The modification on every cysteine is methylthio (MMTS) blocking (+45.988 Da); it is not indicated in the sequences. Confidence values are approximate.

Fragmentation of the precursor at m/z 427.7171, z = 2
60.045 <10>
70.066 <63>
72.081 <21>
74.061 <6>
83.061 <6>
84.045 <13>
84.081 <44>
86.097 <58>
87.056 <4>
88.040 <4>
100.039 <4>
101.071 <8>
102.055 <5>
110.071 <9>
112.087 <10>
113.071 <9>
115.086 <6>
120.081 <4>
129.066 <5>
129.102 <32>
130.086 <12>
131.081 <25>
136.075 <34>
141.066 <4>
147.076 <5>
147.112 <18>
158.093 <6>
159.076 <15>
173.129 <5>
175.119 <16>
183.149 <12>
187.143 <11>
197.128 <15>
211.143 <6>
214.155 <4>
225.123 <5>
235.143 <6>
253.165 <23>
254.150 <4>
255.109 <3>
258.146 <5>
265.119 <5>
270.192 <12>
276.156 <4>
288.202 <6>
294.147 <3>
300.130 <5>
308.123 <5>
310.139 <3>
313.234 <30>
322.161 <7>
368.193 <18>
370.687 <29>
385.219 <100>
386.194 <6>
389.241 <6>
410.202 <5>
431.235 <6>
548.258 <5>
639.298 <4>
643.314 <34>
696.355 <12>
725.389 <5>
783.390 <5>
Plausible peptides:
1. ASGSYLEK	firm
Mods: none | Chemical formula: C37H59N9O14 | Calculated monoisotopic mass: 853.4181 Da | Error: +1.8 ppm | Explained intensity: 35% | Protein: Serine/threonine-protein kinase YPK3 (YPK3, P38070) | Residues: 516-523 | Measured neutral mass: 853.420 Da
Annotation:
ion	m/z
imm S	60.045
imm E-H2O	84.045
imm K-NH3	84.081
imm L/I	86.097
imm E	102.055
y1-H2O	129.102
y1-NH3	130.086
a2	131.081
imm Y	136.075
b2-H2O	141.066
y1	147.112
b2	159.076
y2-H2O	258.146
y2	276.156
GSY internal	308.123
y3	389.241
y6	696.355
y7	783.390

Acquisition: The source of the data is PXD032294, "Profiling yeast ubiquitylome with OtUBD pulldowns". The sample under study is from Saccharomyces cerevisiae. Recorded for this sample: material: whole cell lysate, affinity pulldown eluate; medium: YPD; time: mid-exponential phase. The peptides result from digestion with trypsin. Measured on Q Exactive.